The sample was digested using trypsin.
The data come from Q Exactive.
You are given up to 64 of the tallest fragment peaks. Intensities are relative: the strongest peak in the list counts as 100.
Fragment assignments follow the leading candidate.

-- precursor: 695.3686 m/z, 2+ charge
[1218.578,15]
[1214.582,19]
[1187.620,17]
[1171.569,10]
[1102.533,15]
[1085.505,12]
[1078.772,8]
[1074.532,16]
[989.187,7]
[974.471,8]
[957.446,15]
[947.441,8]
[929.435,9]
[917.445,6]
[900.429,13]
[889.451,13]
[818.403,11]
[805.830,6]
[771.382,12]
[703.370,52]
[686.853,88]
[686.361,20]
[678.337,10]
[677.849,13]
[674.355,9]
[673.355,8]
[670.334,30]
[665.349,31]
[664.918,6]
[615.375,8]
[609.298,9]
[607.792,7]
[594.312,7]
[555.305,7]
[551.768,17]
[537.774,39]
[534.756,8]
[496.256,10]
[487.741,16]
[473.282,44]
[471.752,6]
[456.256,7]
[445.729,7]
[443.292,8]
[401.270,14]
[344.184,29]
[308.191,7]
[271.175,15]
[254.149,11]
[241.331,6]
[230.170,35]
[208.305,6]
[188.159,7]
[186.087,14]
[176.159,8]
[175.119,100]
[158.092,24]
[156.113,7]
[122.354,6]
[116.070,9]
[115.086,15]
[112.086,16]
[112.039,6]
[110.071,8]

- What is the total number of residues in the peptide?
  10 amino acid residues.

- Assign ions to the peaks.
  112.086 → imm. R-NH3
158.092 → y1-NH3
175.119 → y1
186.087 → int GQ
230.170 → cleaved tag
271.175 → y2-NH3
443.292 → b2
456.256 → y4-NH3
473.282 → y4
487.741 → b7²⁺
551.768 → b8²⁺
555.305 → b3-NH3
670.334 → b4-NH3
686.361 → precursor-H2O²⁺
686.853 → precursor-NH3²⁺
703.370 → y6
771.382 → b5-NH3
818.403 → y7
889.451 → a6
900.429 → b6-NH3
917.445 → b6
929.435 → y8-H2O
947.441 → y8
957.446 → b7-NH3
974.471 → b7
1074.532 → a8
1085.505 → b8-NH3
1102.533 → b8

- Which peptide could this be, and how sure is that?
  [TMT6plex]-GREDTEGQIR - secure, 99%